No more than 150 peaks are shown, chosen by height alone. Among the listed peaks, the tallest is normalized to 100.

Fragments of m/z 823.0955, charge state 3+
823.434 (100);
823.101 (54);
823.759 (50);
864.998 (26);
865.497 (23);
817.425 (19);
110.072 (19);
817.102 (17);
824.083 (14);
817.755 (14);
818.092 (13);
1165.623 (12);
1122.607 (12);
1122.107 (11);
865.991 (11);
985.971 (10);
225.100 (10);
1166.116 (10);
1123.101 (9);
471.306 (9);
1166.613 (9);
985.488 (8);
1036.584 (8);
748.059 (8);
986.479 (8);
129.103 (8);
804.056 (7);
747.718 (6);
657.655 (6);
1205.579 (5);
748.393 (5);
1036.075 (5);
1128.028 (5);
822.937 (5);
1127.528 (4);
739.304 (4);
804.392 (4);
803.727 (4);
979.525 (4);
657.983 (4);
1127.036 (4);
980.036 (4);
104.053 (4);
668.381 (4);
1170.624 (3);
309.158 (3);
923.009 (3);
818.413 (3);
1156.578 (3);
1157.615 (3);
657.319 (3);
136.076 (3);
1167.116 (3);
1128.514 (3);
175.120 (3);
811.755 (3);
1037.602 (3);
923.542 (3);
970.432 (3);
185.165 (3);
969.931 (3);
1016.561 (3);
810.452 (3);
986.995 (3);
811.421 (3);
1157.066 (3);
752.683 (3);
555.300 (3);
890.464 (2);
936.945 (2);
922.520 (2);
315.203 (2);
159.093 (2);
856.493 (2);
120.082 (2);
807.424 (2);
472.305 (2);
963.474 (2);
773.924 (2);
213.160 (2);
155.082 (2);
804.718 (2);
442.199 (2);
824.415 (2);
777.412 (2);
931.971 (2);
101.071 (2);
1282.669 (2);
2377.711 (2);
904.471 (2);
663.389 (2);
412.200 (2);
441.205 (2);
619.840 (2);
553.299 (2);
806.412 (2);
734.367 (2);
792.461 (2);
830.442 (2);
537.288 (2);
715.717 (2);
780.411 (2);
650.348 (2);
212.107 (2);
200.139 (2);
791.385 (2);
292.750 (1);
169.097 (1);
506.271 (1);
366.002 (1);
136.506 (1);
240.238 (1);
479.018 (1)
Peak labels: 823.434 [parent^3 13C] | 823.101 [parent^3] | 864.998 [y15^2] | 865.497 [y15^2 13C] | 817.425 [parent-NH3^3] | 110.072 [imm. H] | 817.102 [parent-H2O^3] | 817.755 [parent-NH3^3 13C] | 818.092 [parent-NH3^3 13C2] | 1165.623 [y21^2] | 1122.607 [y20^2 13C] | 1122.107 [y20^2] | 225.100 [b2] | 1166.116 [y21^2 13C] | 1123.101 [y20^2 13C2] | 1166.613 [y21^2 13C2] | 1036.584 [y18^2 13C] | 1036.075 [y18^2] | 739.304 [b7] | 979.525 [y17^2] | 136.076 [imm. Y] | 1167.116 [y21^2 13C3] | 175.120 [y1] | 922.520 [y16^2] | 315.203 [internal VSK] | 856.493 [y15-NH3^2] | 777.412 [y21^3] | 169.097 [internal PA] | 506.271 [y4]
Proposed sequence: HSGDLNDPESVVSKLLNRYPAR (confidence 0.90)
PTMs: none
Molecular formula: C106H171N33O35
Matched intensity: 55%
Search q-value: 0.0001
Protein: 4Fe-4S ferredoxin-type, iron-sulphur binding domain protein (DEACI_1012, A0A8S0W772)
Residues: 144-165

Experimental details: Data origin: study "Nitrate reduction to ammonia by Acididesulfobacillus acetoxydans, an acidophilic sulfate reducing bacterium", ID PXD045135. Species of origin: Acididesulfobacillus acetoxydans. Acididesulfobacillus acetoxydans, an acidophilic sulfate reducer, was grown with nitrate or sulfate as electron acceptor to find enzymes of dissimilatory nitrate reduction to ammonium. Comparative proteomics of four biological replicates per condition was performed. Sample details: strain: DSM 29876; material: cells; medium: anoxic basal medium with glycerol and yeast extract; time: mid-exponential phase; treatment: nitrate as electron acceptor (20 mM nitrate). The proteins had been digested by trypsin. Acquisition: HCD on Orbitrap Exploris 480.